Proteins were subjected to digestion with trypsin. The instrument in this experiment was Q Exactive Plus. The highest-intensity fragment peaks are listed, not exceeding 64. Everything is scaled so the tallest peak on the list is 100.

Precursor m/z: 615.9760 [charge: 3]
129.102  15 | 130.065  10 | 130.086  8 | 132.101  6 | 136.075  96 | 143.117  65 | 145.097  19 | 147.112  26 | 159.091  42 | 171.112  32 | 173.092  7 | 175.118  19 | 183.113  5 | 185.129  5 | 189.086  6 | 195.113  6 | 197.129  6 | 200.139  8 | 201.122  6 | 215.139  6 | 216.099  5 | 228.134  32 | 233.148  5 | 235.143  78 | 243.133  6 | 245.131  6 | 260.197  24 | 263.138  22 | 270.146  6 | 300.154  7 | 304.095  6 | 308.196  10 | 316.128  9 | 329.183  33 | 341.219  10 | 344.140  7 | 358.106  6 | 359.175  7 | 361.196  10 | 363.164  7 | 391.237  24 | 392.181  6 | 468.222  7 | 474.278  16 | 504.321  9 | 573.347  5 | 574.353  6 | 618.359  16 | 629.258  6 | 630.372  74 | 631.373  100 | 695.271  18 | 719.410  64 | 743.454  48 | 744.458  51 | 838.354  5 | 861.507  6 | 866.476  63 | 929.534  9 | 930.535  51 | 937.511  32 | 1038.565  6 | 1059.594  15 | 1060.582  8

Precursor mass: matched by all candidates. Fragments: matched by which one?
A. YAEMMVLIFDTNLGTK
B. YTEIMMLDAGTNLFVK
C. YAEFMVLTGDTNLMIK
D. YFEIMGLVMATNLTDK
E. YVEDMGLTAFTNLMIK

Best fit: E
How many b and y ions match? 1 for A, 2 for B, 6 for C, 1 for D and 12 for E.

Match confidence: 99%
Ion assignments:
| m/z | ion |
|---|---|
| 129.102 | y1-H2O |
| 130.086 | y1-NH3 |
| 136.075 | immonium Y |
| 147.112 | y1 |
| 235.143 | a2 |
| 245.131 | b2-H2O |
| 260.197 | y2 |
| 263.138 | b2 |
| 304.095 | DMG internal |
| 329.183 | TNL internal |
| 359.175 | NLM internal |
| 363.164 | FTN internal |
| 391.237 | y3 |
| 392.181 | b3 |
| 504.321 | y4 |
| 618.359 | y5 |
| 695.271 | b6 |
| 719.410 | y6 |
| 866.476 | y7 |
| 937.511 | y8 |
| 1038.565 | y9 |